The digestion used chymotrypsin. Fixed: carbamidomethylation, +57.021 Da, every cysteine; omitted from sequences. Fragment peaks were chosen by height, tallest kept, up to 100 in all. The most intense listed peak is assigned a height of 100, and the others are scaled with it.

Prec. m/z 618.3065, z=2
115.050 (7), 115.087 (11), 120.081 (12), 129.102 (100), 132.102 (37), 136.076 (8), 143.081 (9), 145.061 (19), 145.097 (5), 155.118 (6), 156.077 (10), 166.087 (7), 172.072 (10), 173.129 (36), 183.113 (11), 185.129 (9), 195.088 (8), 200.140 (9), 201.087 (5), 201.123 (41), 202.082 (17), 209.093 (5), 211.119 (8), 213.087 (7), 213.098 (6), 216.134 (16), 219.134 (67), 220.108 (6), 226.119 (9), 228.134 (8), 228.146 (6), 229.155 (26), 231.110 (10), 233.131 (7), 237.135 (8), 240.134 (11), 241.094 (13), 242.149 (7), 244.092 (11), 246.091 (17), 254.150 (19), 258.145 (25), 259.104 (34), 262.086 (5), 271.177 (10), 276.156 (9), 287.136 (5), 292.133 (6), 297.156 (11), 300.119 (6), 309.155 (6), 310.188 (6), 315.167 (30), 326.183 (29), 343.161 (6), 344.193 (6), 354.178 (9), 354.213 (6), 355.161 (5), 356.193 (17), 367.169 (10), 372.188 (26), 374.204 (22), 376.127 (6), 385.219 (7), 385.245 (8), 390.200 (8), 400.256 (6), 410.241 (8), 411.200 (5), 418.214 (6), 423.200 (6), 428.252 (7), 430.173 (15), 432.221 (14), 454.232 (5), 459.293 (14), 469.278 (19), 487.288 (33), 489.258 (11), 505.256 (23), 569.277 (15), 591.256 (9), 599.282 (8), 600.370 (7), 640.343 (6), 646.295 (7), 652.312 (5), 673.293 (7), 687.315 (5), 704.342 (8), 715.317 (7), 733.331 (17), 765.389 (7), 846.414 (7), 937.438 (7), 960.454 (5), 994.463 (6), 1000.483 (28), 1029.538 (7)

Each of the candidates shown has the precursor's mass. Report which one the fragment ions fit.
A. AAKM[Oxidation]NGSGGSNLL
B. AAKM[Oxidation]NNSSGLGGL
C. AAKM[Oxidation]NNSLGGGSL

It's C: AAKM[Oxidation]NNSLGGGSL. Matching the b and y ions to the spectrum gives 6 for A, 7 for B and 12 for C.

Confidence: 99%
Peak labels:
115.087 → a2
132.102 → y1
143.081 → b2
172.072 → int. GGG
201.123 → y2-H2O
202.082 → int. GGS
219.134 → y2
228.134 → int. LGG
254.150 → b3-NH3
258.145 → y3-H2O
259.104 → int. GGGS
271.177 → b3
276.156 → y3
315.167 → y4-H2O
354.213 → b4-CH4SO
367.169 → b7²⁺
372.188 → y5-H2O
376.127 → int. M[Oxidation]NN
390.200 → y5
418.214 → b4
646.295 → b6
715.317 → b7-H2O
733.331 → b7
846.414 → b8
960.454 → b10
1029.538 → y11-CH4SO